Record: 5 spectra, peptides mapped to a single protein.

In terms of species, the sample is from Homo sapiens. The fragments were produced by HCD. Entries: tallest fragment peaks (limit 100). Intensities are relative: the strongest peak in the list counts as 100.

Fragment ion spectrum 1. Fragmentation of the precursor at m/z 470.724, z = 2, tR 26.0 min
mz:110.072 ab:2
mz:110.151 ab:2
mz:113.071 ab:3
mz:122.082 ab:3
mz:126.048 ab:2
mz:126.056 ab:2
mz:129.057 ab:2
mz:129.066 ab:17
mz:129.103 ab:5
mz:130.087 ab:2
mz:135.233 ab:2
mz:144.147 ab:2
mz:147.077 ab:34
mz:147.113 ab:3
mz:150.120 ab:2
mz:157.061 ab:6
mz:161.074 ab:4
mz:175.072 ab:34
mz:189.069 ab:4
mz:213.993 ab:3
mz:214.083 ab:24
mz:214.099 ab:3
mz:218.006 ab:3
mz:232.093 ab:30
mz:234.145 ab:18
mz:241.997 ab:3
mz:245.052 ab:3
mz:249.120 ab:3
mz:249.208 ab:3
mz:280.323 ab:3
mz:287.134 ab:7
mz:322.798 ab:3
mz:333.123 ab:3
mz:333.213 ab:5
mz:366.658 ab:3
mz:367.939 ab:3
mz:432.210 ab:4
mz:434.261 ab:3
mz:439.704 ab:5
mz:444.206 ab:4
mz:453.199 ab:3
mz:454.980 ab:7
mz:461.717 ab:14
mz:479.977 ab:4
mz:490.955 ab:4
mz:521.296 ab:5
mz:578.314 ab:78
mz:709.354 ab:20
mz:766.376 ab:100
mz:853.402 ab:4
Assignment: SSGMGSTVSK 99%
Assignments: 147.113 = y1+; 234.145 = y2+; 333.213 = y3+; 434.261 = y4+; 521.296 = y5+; 578.314 = y6+; 709.354 = y7+; 766.376 = y8+; 853.402 = y9+; 175.072 = b2+; 232.093 = b3+; 129.103 = y1-H2O+; 130.087 = y1-NH3+; 157.061 = b2-H2O+; 214.083 = b3-H2O+; 147.077 = a2+; 461.717 = precursor-H2O++; 161.074 = internal-GM-CO; 189.069 = internal-GM; 333.123 = internal-SGMG

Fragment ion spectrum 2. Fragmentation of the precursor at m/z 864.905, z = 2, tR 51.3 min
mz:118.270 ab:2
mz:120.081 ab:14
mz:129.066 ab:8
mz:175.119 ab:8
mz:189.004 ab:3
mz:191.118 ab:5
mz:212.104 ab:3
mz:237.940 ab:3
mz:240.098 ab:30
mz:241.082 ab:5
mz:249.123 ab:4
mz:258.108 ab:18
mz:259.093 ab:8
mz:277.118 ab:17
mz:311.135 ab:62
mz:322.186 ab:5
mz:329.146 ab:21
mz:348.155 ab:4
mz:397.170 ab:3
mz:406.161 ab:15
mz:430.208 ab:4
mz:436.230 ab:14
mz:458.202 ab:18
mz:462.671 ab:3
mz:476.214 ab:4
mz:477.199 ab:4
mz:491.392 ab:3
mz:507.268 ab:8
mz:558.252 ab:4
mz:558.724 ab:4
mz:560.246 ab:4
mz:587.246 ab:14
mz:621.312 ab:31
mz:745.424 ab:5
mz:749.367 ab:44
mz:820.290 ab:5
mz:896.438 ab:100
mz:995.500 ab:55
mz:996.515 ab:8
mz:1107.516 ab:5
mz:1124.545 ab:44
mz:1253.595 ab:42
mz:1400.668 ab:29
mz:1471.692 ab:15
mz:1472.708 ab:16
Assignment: EQAFEEVFQNANFR 99%
Assignments: 175.119 = y1+; 322.186 = y2+; 436.230 = y3+; 507.268 = y4+; 621.312 = y5+; 749.367 = y6+; 896.438 = y7+; 995.500 = y8+; 1124.545 = y9+; 1253.595 = y10+; 1400.668 = y11+; 1471.692 = y12+; 258.108 = b2+; 329.146 = b3+; 476.214 = b4+; 1107.516 = y9-NH3+; 240.098 = b2-H2O+; 241.082 = b2-NH3+; 311.135 = b3-H2O+; 458.202 = b4-H2O+; 587.246 = b5-H2O+; 249.123 = internal-FE-CO; 259.093 = internal-EE; 277.118 = internal-FE; 348.155 = internal-AFE; 406.161 = internal-FEE; 477.199 = internal-AFEE; 120.081 = Imm-F; 1472.708 = y12+ 13C

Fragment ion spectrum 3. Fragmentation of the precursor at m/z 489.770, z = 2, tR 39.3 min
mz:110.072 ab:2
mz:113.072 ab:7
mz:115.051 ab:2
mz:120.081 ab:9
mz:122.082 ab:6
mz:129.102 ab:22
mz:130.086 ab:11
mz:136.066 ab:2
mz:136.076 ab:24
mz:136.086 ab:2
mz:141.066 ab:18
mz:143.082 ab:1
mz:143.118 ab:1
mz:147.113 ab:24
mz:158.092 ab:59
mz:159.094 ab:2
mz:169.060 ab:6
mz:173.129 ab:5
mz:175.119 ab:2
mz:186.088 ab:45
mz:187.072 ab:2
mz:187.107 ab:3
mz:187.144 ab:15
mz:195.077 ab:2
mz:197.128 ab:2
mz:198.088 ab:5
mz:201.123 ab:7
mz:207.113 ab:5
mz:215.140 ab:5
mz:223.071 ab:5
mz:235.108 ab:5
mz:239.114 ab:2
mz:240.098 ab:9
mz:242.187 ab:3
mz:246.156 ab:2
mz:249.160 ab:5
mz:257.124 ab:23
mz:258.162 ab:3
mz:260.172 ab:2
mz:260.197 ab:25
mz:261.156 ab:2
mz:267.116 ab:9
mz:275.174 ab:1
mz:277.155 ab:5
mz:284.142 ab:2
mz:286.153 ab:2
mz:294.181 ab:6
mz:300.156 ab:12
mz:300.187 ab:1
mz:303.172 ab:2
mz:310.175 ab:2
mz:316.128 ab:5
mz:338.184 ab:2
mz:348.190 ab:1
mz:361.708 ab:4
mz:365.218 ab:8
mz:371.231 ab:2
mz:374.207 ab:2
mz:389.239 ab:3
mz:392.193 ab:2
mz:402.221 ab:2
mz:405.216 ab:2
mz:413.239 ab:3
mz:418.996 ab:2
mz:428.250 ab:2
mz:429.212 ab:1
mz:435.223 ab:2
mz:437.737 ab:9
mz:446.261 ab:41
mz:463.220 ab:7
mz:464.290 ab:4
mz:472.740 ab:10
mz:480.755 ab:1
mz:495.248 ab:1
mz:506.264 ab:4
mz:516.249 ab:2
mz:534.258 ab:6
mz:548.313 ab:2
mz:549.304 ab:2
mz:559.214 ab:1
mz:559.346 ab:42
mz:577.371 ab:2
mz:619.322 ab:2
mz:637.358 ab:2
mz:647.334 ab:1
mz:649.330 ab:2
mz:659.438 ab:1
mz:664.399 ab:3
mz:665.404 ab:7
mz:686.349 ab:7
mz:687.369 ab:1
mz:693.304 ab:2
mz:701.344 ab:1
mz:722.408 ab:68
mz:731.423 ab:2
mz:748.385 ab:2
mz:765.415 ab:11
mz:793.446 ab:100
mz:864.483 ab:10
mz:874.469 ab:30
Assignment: NAAYLGELK 90%
Assignments: 147.113 = y1+; 260.197 = y2+; 389.239 = y3+; 446.261 = y4+; 559.346 = y5+; 722.408 = y6+; 361.708 = y6++; 793.446 = y7+; 864.483 = y8+; 186.088 = b2+; 257.124 = b3+; 129.102 = y1-H2O+; 130.086 = y1-NH3+; 242.187 = y2-H2O+; 371.231 = y3-H2O+; 428.250 = y4-H2O+; 169.060 = b2-NH3+; 239.114 = b3-H2O+; 240.098 = b3-NH3+; 516.249 = b5-NH3+; 158.092 = a2+; 143.082 = internal-AA; 187.072 = internal-GE; 207.113 = internal-AY-CO; 235.108 = internal-AY; 249.160 = internal-YL-CO; 277.155 = internal-YL; 300.156 = internal-LGE; 348.190 = internal-AYL; 405.216 = internal-AYLG; 413.239 = internal-LGEL; 463.220 = internal-YLGE; 136.076 = Imm-Y; 159.094 = a2+ 13C

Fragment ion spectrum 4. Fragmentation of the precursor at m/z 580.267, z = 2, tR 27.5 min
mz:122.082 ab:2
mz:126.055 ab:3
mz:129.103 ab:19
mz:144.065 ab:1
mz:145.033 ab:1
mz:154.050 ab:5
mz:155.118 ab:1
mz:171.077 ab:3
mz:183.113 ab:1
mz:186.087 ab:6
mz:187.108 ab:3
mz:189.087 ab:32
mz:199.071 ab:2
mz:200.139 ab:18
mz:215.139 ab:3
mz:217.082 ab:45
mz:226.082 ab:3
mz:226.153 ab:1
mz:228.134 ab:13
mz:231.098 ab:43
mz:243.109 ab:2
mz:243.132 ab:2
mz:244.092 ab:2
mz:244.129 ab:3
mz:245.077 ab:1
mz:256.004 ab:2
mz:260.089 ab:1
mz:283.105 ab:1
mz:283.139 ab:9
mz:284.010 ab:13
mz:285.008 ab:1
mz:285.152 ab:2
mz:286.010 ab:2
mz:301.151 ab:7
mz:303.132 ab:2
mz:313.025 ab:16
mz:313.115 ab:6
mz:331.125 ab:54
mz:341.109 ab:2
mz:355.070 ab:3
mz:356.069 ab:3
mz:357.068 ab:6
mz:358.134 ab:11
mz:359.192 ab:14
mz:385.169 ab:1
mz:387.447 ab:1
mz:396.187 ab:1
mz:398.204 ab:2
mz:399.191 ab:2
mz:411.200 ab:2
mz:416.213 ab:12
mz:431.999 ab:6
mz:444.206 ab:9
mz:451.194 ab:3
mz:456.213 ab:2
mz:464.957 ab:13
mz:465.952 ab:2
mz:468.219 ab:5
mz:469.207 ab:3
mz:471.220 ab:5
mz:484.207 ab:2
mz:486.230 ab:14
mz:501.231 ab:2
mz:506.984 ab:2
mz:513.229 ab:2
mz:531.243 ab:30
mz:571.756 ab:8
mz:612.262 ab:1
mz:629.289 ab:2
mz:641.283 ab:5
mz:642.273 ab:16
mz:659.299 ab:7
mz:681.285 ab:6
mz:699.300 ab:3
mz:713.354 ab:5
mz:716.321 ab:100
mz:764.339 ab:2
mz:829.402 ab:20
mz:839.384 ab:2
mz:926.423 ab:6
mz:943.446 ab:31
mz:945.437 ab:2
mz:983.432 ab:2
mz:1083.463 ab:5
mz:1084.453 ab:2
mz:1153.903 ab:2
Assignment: SENLGQGDKPD 98%
Assignments: 231.098 = y2+; 359.192 = y3+; 531.243 = y5+; 659.299 = y6+; 716.321 = y7+; 829.402 = y8+; 943.446 = y9+; 217.082 = b2+; 331.125 = b3+; 444.206 = b4+; 501.231 = b5+; 629.289 = b6+; 456.213 = y4-H2O+; 513.229 = y5-H2O+; 641.283 = y6-H2O+; 642.273 = y6-NH3+; 699.300 = y7-NH3+; 926.423 = y9-NH3+; 199.071 = b2-H2O+; 313.115 = b3-H2O+; 484.207 = b5-NH3+; 612.262 = b6-NH3+; 189.087 = a2+; 303.132 = a3+; 416.213 = a4+; 571.756 = precursor-NH3++; 186.087 = internal-GQ; 200.139 = internal-NL-CO; 226.082 = internal-EN-H2O; 226.153 = internal-KP; 228.134 = internal-NL; 243.109 = internal-GQG; 244.092 = internal-EN; 244.129 = internal-DK; 301.151 = internal-GDK; 358.134 = internal-GQGD; 398.204 = internal-GDKP

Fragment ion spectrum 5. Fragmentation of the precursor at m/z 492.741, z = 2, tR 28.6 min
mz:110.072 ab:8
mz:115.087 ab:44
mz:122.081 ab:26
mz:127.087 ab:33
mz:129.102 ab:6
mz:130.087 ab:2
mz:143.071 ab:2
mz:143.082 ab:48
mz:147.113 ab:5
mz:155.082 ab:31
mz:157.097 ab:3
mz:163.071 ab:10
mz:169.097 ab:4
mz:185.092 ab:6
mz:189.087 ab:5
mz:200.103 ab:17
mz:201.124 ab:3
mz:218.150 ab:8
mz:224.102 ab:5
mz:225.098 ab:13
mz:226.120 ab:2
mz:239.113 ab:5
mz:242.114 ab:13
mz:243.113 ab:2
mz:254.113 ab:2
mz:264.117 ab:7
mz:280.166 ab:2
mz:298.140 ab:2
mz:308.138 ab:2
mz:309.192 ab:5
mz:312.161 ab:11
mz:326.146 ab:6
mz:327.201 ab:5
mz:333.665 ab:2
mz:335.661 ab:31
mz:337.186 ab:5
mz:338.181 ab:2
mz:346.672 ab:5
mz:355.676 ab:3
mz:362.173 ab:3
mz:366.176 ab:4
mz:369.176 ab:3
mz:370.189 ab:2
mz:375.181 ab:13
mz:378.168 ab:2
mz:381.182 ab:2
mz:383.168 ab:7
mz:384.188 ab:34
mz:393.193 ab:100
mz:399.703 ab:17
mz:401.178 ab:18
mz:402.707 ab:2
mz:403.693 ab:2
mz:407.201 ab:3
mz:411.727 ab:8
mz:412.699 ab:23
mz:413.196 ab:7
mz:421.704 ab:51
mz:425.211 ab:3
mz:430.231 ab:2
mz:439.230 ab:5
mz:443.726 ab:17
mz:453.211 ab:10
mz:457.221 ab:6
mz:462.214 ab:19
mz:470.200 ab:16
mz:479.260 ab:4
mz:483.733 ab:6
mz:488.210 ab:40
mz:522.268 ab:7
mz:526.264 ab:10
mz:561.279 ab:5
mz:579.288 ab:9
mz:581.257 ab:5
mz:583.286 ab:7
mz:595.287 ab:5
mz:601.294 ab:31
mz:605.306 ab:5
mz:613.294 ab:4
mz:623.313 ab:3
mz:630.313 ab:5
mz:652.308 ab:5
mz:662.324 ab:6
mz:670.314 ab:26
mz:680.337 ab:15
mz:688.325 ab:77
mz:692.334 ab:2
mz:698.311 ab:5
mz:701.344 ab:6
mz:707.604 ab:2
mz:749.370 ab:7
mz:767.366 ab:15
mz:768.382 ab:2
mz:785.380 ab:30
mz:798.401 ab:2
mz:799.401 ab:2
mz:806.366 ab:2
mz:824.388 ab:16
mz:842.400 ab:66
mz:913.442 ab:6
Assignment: AAGPSLSHTSG 99%
Assignments: 163.071 = y2+; 264.117 = y3+; 401.178 = y4+; 488.210 = y5+; 601.294 = y6+; 688.325 = y7+; 785.380 = y8+; 393.193 = y8++; 842.400 = y9+; 421.704 = y9++; 913.442 = y10+; 457.221 = y10++; 143.082 = b2+; 200.103 = b3+; 384.188 = b5+; 383.168 = y4-H2O+; 470.200 = y5-H2O+; 583.286 = y6-H2O+; 670.314 = y7-H2O+; 335.661 = y7-H2O++; 767.366 = y8-H2O+; 824.388 = y9-H2O+; 412.699 = y9-H2O++; 366.176 = b5-H2O+; 479.260 = b6-H2O+; 402.707 = b9-H2O++; 115.087 = a2+; 483.733 = precursor-H2O++; 127.087 = internal-GP-CO; 155.082 = internal-GP; 157.097 = internal-PS-CO; 185.092 = internal-PS; 189.087 = internal-TS; 201.124 = internal-SL; 224.102 = internal-GPS-H2O; 225.098 = internal-SH; 226.120 = internal-AGP; 239.113 = internal-HT; 242.114 = internal-GPS; 308.138 = internal-SHT-H2O; 326.146 = internal-SHT; 338.181 = internal-LSH; 425.211 = internal-SLSH; 439.230 = internal-LSHT; 522.268 = internal-PSLSH; 623.313 = internal-PSLSHT; 110.072 = Imm-H

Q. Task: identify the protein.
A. Replication protein A 70 kDa DNA-binding subunit (RPA1, P27694).

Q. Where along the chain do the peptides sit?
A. SSGMGSTVSK (148-157), AAGPSLSHTSG (168-178), SENLGQGDKPD (450-460), NAAYLGELK (543-551), EQAFEEVFQNANFR (555-568).

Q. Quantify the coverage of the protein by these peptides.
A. 55 of 616 residues; coverage 9%.